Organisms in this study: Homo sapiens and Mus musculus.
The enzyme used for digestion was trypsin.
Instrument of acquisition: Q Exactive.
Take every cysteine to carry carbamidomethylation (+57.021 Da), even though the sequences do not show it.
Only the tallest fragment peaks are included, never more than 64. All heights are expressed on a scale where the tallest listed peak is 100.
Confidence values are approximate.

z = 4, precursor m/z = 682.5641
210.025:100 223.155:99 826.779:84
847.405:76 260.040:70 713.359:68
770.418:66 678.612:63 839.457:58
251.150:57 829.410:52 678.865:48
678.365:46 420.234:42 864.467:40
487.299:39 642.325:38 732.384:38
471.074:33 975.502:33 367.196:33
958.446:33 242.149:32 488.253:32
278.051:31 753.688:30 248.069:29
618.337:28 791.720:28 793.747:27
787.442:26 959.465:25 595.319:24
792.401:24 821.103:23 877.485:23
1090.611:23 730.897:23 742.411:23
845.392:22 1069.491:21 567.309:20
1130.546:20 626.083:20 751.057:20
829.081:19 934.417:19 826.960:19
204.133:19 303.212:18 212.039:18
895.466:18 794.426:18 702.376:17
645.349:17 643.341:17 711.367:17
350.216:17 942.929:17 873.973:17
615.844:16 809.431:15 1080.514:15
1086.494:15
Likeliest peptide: SCQAAMELAKHDAEVQNMAFQYGK
Chance of being right: 0.90
Calculated mass: 2726.2251 Da
Precursor error: +0.8 ppm
Matched intensity: 11%
Bonds covered: 7 of 23
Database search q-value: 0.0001
Organism: Homo sapiens
Identified fragments: [(713.359, "y6"), (642.325, "y5"), (367.196, "y3"), (958.446, "y8"), (248.069, "b2"), (204.133, "y2"), (1086.494, "y9")]